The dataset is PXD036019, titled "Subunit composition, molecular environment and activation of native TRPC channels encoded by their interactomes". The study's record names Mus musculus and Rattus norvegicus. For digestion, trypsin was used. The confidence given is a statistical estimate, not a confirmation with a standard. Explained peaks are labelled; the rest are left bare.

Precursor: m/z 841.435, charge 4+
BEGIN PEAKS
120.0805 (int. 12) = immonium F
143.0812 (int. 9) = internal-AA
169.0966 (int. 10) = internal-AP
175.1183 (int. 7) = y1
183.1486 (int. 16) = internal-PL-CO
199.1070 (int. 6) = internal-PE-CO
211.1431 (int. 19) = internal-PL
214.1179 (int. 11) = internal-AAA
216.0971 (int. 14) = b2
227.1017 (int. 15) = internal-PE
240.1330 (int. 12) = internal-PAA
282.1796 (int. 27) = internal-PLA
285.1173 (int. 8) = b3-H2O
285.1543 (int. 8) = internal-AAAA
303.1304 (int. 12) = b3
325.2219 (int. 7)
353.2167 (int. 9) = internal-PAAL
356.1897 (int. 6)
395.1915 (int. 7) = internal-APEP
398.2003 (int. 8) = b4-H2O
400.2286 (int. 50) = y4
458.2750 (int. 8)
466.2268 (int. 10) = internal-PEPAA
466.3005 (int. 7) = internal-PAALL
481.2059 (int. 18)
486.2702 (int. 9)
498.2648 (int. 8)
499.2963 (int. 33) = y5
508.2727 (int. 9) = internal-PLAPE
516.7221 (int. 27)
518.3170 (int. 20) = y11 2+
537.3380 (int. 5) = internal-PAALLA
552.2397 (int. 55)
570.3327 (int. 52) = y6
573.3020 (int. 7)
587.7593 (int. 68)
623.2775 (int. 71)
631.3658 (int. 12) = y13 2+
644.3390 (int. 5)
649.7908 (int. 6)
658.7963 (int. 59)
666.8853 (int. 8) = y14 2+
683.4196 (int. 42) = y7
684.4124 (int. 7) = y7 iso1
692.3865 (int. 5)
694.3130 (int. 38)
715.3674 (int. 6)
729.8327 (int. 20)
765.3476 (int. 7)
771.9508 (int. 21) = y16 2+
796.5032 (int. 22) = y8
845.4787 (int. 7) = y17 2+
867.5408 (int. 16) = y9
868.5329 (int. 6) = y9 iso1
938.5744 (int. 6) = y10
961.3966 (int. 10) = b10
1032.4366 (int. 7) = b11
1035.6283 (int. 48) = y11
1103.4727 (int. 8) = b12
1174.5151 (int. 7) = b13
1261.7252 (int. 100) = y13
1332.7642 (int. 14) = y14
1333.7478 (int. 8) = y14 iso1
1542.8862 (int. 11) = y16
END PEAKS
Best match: TNSIC[Carbamidomethyl]DGAAAAAAAAAAASGFPLAPEPAALLAVPGAR (99%)
Chemical formula: C146H236N42O47S
Backbone bonds with an ion: 19 of 36
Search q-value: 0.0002
Order not shown by the fragments: T1-N2, I4-A10, A14-G20, P22-L23, P25-E26, P34-A36